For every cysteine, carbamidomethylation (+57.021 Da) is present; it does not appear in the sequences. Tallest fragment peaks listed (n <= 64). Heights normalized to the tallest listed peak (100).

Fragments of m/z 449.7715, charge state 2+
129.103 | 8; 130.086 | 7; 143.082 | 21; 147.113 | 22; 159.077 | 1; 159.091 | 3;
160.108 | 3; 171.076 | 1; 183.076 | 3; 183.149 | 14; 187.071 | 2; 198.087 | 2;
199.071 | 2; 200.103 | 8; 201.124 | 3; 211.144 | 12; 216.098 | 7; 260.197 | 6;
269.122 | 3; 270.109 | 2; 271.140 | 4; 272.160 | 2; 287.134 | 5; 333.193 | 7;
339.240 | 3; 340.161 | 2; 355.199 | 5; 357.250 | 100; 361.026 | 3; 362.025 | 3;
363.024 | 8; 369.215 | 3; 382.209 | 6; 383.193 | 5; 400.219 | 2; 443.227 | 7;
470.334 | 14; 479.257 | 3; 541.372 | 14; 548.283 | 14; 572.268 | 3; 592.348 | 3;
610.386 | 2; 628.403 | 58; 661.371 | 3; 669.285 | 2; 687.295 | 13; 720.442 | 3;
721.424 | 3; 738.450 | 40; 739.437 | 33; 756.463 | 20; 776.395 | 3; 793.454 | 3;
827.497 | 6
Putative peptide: AAQSALPIK, very high
PTMs: none; Intensity explained: 77%; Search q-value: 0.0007; Species: Trichoplusia ni; Precursor neutral mass: 897.528 Da
Identified fragments:
* 129.103 = y1-H2O
* 130.086 = y1-NH3
* 143.082 = b2
* 147.113 = y1
* 159.077 = int. SA
* 183.149 = int. LP-CO
* 198.087 = int. QS-H2O
* 200.103 = int. AQ
* 211.144 = int. LP
* 216.098 = int. QS
* 260.197 = y2
* 271.140 = b3
* 272.160 = int. SAL
* 287.134 = int. AQS
* 339.240 = y3-H2O
* 340.161 = b4-H2O
* 357.250 = y3
* 369.215 = int. SALP
* 400.219 = int. QSAL
* 470.334 = y4
* 541.372 = y5
* 628.403 = y6
* 738.450 = y7-H2O
* 739.437 = y7-NH3
* 756.463 = y7
* 827.497 = y8

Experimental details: The study covers Spodoptera frugiperda and Trichoplusia ni. Conditions of this sample: strain: High Five; material: cells; extract: tryptic peptides, high pH reversed-phase prefractionated; method: MaxQuant Andromeda peak list, HCD FTMS. Proteolytic enzyme: trypsin. Processing: isotope clusters collapsed and converted to charge 1; other peaks left as measured.